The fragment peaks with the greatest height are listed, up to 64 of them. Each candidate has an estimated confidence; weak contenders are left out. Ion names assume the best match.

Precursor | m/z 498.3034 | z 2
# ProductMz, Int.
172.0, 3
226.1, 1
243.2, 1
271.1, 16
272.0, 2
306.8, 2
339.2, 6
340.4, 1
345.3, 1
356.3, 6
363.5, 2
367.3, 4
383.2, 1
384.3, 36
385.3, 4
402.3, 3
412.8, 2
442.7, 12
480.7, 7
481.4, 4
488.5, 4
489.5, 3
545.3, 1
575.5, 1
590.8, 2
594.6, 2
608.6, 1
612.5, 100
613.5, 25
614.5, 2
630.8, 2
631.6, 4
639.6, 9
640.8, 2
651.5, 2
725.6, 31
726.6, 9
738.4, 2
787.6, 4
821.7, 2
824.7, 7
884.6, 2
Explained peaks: y6 (612.5), b4 (384.3), y7 (725.6), y6 13C (613.5), b3 (271.1), y7 13C (726.6), y8 (824.7), a4 (356.3), b5 (481.4), b4-NH3 (367.3), b2 (172.0), y4 (402.3), b6 (594.6), y7^2+ (363.5)
Leading candidate: GNVLPIGGLR [firm, 99%]
Mods: none
Elemental formula: C44H78N14O12
Calculated mass: 994.5924 Da
Precursor mass error: -0.1 ppm
Intensity explained: 75%
Protein: Lon protease (lon, Q6MTF4)
Position in protein: 731-740
Measured neutral mass: 994.592 Da

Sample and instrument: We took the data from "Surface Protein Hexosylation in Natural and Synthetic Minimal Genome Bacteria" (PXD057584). Species listed for the study: Mycoplasmoides genitalium G37 and Mycoplasma mycoides subsp. capri str. GM12. The peptides result from digestion with trypsin. Acquired on LTQ Orbitrap Velos Pro. Fragment tolerance: 0.5 m/z.